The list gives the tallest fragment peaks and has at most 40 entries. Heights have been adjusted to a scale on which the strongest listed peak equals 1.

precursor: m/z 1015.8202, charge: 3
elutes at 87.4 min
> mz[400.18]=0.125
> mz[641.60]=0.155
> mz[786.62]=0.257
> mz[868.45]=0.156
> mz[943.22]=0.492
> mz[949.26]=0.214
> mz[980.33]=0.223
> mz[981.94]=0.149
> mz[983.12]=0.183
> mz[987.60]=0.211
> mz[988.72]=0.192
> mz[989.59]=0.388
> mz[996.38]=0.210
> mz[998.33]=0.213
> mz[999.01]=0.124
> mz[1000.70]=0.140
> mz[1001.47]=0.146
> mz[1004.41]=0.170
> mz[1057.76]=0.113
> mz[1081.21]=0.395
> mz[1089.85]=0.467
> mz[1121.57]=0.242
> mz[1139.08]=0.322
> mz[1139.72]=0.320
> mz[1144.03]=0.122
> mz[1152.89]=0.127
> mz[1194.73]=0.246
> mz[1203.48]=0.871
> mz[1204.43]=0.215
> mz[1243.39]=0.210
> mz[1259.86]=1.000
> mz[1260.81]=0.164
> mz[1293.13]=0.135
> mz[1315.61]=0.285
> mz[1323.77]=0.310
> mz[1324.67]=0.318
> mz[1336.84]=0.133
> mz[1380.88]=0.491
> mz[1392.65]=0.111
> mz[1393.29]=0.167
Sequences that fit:
1) [Carbamidomethyl]-NDLQLQVQSEADSLADAEERC[Carbamidomethyl]DQLIK, very weak
2) ND[Carbamidomethyl]LQLQVQSEADSLADAEERC[Carbamidomethyl]DQLIK, very weak
Too few site-determining ions to place the modification firmly.
Neutral mass: 3044.439 Da
Peak annotations for the leading candidate:
> mz[400.18]=0.125 b(3)
> mz[641.60]=0.155 ?
> mz[786.62]=0.257 ?
> mz[868.45]=0.156 b(7)
> mz[943.22]=0.492 ?
> mz[949.26]=0.214 ?
> mz[980.33]=0.223 ?
> mz[981.94]=0.149 y(17)²⁺
> mz[983.12]=0.183 ?
> mz[987.60]=0.211 ?
> mz[988.72]=0.192 ?
> mz[989.59]=0.388 ?
> mz[996.38]=0.210 b(8)
> mz[998.33]=0.213 ?
> mz[999.01]=0.124 ?
> mz[1000.70]=0.140 ?
> mz[1001.47]=0.146 ?
> mz[1004.41]=0.170 ?
> mz[1057.76]=0.113 b(19)²⁺
> mz[1081.21]=0.395 ?
> mz[1089.85]=0.467 y(19)²⁺
> mz[1121.57]=0.242 ?
> mz[1139.08]=0.322 y(20)²⁺
> mz[1139.72]=0.320 ?
> mz[1144.03]=0.122 ?
> mz[1152.89]=0.127 ?
> mz[1194.73]=0.246 ?
> mz[1203.48]=0.871 y(21)²⁺
> mz[1204.43]=0.215 ?
> mz[1243.39]=0.210 ?
> mz[1259.86]=1.000 y(22)²⁺
> mz[1260.81]=0.164 ?
> mz[1293.13]=0.135 ?
> mz[1315.61]=0.285 ?
> mz[1323.77]=0.310 y(23)²⁺
> mz[1324.67]=0.318 ?
> mz[1336.84]=0.133 ?
> mz[1380.88]=0.491 ?
> mz[1392.65]=0.111 ?
> mz[1393.29]=0.167 ?

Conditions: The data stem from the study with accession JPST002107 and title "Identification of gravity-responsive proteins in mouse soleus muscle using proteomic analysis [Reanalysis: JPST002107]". The sample originates from Mus musculus. Soleus muscle proteins, apparently split into soluble and insoluble fractions, tryptic digestion, LC-MS/MS data-dependent acquisition on LTQ Orbitrap Elite; Mascot search against UniProt, 1% FDR; label-free quantification in Progenesis. The sample: strain: C57BL/6J; material: soleus muscle; treatment: hindlimb unloading. Enzyme: trypsin. Spectrometer: LTQ Orbitrap Elite. Low-resolution MS/MS; allow 0.5 m/z on fragment masses.